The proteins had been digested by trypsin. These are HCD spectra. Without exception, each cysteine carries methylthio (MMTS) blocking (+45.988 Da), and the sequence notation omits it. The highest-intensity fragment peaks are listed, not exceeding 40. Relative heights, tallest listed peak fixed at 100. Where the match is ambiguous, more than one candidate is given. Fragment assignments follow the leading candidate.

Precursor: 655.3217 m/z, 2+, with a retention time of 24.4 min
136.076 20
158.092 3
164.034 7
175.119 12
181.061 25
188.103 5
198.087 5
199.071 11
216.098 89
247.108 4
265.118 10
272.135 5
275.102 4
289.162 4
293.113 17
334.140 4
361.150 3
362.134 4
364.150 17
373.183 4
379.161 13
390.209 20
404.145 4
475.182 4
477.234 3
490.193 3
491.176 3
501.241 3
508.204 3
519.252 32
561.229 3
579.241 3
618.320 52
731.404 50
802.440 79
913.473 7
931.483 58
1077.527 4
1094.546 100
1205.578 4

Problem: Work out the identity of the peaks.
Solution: y9 = 1094.546, b2 = 216.098, y7 = 802.440, y8 = 931.483, y5 = 618.320, y6 = 731.404, y4 = 519.252, immonium Y = 136.076, y3 = 390.209, int(YE) = 293.113, int(YEA) = 364.150, b3 = 379.161, y1 = 175.119, b2-NH3 = 199.071, int(YE-CO) = 265.118, y8-H2O = 913.473, y2-NH3 = 272.135, b2-H2O = 198.087, a2 = 188.103, y3-NH3 = 373.183, y9-NH3 = 1077.527, b3-NH3 = 362.134, y2 = 289.162, int(YE-H2O) = 275.102, y10-NH3 = 1205.578, y4-H2O = 501.241, b5-H2O = 561.229, b4 = 508.204, b5 = 579.241, int(YEAL) = 477.234, b4-H2O = 490.193, b4-NH3 = 491.176, y1-NH3 = 158.092, b3-H2O = 361.150

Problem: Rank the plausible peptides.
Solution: SQYEALVETNR
Reliability: 0.99
Competing matches: nothing close